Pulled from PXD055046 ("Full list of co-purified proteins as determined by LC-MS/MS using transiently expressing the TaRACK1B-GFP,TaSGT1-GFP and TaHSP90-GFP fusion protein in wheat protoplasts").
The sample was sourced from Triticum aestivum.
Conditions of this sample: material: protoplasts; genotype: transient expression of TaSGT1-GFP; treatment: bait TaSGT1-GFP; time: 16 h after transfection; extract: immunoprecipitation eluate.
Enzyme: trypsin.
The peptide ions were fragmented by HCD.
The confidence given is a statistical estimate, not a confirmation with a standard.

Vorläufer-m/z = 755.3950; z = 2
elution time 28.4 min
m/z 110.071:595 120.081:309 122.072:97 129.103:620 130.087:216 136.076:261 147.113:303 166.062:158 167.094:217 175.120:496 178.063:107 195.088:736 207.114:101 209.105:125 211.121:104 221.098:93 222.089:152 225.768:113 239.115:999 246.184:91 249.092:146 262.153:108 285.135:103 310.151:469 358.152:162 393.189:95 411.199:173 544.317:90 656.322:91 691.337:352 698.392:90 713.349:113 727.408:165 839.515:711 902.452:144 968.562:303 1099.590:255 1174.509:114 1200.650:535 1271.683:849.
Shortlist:
- THATMEPVVIAANR: 50%
- THATMEPVVLAANR: 50%
The sequence fits with Ile and with Leu.
Neutral mass: 1508.775 Da
Peak labels for the leading candidate:
110.071 immonium H
175.120 y1+
209.105 int. HA
211.121 a2+
239.115 b2+
310.151 b3+
393.189 b4-H2O+
411.199 b4+
544.317 y5+
839.515 y8+
968.562 y9+
1099.590 y10+
1200.650 y11+
1271.683 y12+